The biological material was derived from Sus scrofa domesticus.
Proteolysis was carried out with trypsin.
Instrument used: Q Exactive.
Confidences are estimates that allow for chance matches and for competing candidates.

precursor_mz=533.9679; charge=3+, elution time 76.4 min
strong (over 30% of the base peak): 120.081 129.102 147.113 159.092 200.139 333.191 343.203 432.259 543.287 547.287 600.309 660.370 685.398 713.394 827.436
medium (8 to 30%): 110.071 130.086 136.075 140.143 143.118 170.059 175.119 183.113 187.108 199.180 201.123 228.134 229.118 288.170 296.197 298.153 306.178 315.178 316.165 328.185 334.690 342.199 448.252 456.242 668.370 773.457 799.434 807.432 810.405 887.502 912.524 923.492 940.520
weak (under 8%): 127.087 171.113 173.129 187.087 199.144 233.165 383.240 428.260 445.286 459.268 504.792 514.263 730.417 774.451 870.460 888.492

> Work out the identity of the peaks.
- y1-H2O, 129.102
- y1-NH3, 130.086
- int(GL-CO), 143.118
- y1, 147.113
- immonium W, 159.092
- int(GL), 171.113
- int(LN-CO), 200.139
- int(LD-CO), 201.123
- int(LN), 228.134
- int(LD), 229.118
- b3-NH3, 298.153
- b3, 315.178
- y2-NH3, 316.165
- int(IDV), 328.185
- y2, 333.191
- int(LID), 342.199
- b4, 428.260
- y3, 432.259
- int(NLID), 456.242
- int(IDVW), 514.263
- b5, 543.287
- y4, 547.287
- b6, 600.309
- y5, 660.370
- a7, 685.398
- b7, 713.394
- y6, 773.457
- b8-NH3, 810.405
- b8, 827.436
- y7, 887.502
- a9, 912.524
- b9-NH3, 923.492
- b9, 940.520

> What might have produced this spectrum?
1) GTRLDGLNLIDVWK: 99%